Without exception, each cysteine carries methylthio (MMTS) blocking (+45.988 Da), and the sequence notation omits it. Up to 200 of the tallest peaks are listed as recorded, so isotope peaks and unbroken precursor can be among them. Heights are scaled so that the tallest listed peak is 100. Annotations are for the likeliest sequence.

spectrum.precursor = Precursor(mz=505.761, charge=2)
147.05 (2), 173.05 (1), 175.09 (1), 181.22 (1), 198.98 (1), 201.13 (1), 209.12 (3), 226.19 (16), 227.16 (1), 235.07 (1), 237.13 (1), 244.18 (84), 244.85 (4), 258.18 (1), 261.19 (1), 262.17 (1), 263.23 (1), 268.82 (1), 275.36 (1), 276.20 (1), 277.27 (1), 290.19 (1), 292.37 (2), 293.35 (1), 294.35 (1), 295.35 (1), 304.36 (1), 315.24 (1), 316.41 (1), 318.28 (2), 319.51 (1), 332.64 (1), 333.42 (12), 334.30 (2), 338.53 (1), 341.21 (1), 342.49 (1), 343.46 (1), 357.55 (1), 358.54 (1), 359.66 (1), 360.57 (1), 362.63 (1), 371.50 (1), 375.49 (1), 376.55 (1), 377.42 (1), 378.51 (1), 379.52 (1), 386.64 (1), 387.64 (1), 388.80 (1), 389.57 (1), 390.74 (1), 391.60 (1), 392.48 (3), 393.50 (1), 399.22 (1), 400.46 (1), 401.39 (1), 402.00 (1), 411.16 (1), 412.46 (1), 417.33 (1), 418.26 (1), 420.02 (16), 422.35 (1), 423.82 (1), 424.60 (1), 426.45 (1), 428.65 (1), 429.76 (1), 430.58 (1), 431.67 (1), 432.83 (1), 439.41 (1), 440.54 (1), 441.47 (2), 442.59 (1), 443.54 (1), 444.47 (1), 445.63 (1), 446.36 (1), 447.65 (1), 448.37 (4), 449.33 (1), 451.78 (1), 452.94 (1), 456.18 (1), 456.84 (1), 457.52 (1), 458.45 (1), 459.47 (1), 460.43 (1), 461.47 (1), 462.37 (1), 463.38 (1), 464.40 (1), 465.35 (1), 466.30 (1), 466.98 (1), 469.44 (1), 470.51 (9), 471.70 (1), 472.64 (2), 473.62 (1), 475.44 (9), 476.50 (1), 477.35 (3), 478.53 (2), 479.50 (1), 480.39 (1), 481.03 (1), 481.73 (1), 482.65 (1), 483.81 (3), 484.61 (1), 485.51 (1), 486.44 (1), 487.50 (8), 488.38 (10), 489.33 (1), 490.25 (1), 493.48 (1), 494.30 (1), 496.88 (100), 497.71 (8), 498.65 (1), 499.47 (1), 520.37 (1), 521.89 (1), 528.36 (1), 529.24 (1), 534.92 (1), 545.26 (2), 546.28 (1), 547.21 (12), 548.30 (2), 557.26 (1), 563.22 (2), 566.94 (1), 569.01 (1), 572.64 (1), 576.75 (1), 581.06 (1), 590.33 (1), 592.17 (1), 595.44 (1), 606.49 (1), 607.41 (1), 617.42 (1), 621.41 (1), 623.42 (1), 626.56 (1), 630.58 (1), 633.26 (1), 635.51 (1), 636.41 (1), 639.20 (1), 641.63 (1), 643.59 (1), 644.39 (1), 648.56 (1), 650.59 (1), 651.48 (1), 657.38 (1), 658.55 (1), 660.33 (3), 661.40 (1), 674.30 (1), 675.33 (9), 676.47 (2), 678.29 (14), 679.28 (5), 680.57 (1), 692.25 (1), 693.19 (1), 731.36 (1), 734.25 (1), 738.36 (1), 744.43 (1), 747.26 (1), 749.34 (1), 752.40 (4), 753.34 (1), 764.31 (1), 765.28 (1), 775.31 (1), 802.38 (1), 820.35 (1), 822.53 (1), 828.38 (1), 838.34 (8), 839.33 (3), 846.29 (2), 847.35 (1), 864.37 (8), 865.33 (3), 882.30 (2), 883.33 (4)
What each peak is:
147.05	y1
244.18	y2-H2O
420.02	y7++
470.51	y8++
496.88	precursor-H2O++
547.21	y5
548.30	y5 isotope
563.22	b5
660.33	b6-H2O
661.40	b6-H2O isotope
675.33	y6
676.47	y6 isotope
678.29	b6
679.28	b6 isotope
838.34	y7
839.33	y7 isotope
864.37	b8
865.33	b8 isotope
Candidates, best first: {"ATYKVDADK": 0.99}
Elemental formula: C44H71N11O16
Explained intensity: 57%
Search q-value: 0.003
Cleavage: one end was not made by the enzyme

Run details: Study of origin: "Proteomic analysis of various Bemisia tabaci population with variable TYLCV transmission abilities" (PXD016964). Species of origin: Bemisia tabaci. The sample: material: whole adult insects; medium: cotton seedlings. The peptides result from digestion with trypsin. The data come from LTQ Orbitrap Velos. The fragment scans are low resolution (about ±0.5 m/z).